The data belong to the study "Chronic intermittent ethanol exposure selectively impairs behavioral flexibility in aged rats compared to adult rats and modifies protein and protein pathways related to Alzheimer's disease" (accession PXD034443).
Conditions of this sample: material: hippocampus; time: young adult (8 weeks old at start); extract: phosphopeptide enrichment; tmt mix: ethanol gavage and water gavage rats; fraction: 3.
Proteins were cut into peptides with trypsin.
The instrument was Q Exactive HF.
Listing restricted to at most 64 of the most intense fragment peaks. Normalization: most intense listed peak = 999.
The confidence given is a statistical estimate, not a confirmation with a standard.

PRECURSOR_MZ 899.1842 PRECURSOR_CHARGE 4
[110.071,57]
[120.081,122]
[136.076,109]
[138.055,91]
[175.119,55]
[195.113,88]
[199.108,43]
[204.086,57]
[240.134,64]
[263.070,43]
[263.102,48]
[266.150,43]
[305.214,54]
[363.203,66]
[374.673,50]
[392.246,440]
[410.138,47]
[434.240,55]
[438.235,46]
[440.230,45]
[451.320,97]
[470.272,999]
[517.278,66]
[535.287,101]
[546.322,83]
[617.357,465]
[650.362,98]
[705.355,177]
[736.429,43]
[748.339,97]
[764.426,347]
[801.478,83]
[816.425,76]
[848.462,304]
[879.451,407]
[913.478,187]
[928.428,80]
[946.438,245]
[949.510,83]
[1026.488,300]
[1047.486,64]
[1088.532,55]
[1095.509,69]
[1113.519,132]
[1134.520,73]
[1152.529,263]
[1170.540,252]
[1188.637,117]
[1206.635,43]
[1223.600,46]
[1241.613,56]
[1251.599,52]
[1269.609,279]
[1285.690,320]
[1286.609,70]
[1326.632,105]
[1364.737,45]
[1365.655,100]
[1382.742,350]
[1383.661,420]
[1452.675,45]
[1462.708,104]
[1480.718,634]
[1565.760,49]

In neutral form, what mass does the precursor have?
3592.708 Da. Working: subtract the proton mass 1.00728 from the m/z, then multiply by 4.

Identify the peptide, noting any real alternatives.
[+304.2071]-SPGAFDM[+15.9949]SGVGGSLAESVGSPPPAATPTPT[+79.9663]PPTR
Confidence in the match: high

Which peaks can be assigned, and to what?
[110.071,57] n/a
[120.081,122] imm. F
[136.076,109] n/a
[138.055,91] n/a
[175.119,55] y1
[195.113,88] internal PP
[199.108,43] internal TP
[204.086,57] n/a
[240.134,64] internal PAA
[263.070,43] internal DM[+15.9949]
[263.102,48] internal FD
[266.150,43] internal PPA
[305.214,54] tag ion
[363.203,66] internal PPPA
[374.673,50] y6++
[392.246,440] b1
[410.138,47] internal FDM[+15.9949]
[434.240,55] internal PPPAA
[438.235,46] internal PPAAT
[440.230,45] n/a
[451.320,97] n/a
[470.272,999] y4
[517.278,66] n/a
[535.287,101] internal PPPAAT
[546.322,83] b3
[617.357,465] b4
[650.362,98] y6-H3PO4
[705.355,177] n/a
[736.429,43] a5
[748.339,97] y6
[764.426,347] b5
[801.478,83] n/a
[816.425,76] n/a
[848.462,304] y8-H3PO4
[879.451,407] b6
[913.478,187] n/a
[928.428,80] y8-H2O
[946.438,245] y8
[949.510,83] y9-H3PO4
[1026.488,300] b7
[1047.486,64] y9
[1088.532,55] n/a
[1095.509,69] b8-H2O
[1113.519,132] b8
[1134.520,73] n/a
[1152.529,263] b9-H2O
[1170.540,252] b9
[1188.637,117] y12-H3PO4
[1206.635,43] n/a
[1223.600,46] n/a
[1241.613,56] a10
[1251.599,52] b10-H2O
[1269.609,279] b10
[1285.690,320] y13-H3PO4
[1286.609,70] y12
[1326.632,105] b11
[1364.737,45] n/a
[1365.655,100] n/a
[1382.742,350] y14-H3PO4
[1383.661,420] b12
[1452.675,45] b13-H2O
[1462.708,104] y14-H2O
[1480.718,634] y14
[1565.760,49] b14-H2O

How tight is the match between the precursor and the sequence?
Theoretical m/z 899.1843; mass error -0.1 ppm.

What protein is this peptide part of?
Epsin-1 (Epn1, O88339), residues 434 to 467.